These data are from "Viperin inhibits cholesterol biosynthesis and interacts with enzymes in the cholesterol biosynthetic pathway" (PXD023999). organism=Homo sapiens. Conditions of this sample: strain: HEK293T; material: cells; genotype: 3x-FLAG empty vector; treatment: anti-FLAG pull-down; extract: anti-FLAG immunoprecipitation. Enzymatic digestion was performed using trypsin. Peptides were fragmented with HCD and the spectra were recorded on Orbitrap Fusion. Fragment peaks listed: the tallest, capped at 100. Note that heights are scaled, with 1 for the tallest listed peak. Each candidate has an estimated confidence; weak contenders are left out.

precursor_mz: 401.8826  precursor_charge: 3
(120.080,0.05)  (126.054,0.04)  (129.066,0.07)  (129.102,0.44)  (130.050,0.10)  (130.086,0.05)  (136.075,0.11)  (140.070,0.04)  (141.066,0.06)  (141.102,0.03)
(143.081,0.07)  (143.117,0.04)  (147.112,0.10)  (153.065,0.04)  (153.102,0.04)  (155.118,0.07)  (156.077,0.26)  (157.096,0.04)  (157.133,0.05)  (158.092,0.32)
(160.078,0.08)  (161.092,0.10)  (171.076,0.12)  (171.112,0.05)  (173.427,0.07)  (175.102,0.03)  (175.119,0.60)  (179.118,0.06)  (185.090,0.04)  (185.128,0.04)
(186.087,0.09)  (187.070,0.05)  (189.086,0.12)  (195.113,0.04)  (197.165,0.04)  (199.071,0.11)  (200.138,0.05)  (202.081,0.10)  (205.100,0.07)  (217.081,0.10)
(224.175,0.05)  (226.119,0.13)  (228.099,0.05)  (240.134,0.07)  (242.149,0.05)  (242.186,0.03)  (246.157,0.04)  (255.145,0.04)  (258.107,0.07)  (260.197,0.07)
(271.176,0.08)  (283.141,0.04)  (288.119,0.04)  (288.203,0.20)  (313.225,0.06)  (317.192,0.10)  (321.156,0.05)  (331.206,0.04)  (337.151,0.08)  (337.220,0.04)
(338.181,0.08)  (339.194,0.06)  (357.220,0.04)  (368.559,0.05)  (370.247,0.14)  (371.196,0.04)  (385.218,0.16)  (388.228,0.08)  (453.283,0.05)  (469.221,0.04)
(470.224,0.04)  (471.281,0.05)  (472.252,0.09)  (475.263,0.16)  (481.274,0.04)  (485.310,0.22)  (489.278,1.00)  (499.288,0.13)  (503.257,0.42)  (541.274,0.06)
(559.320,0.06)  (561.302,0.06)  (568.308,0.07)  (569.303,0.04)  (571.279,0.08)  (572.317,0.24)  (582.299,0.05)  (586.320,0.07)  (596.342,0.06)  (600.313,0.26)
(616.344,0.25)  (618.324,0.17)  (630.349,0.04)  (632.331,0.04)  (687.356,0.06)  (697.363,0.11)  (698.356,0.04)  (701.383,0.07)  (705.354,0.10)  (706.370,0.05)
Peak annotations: y1+ at 175.12; y2+ at 288.20; y4+ at 489.28; y5+ at 618.32; y6+ at 705.35; b2+ at 242.19; b3+ at 313.23; b4+ at 370.25; b5+ at 499.29; b6+ at 586.32; y1-NH3+ at 158.09; y2-NH3+ at 271.18; y3-NH3+ at 385.22; y4-NH3+ at 472.25; y5-H2O+ at 600.31; b2-H2O+ at 224.18; b5-H2O+ at 481.27; b6-H2O+ at 568.31; internal LAG at 242.15; internal AGE at 258.11; internal LAGE at 371.20
Proposed sequence: KLAGESESNLR (confident, 99%)
Modifications: none
Elemental formula: C49H86N16O19
Calculated monoisotopic mass: 1202.6255 Da
Explained intensity: 37%
Observed mass: 1202.626 Da
Specificity: one end was not made by the enzyme
Order not shown by the fragments: K1-L2, S8-N9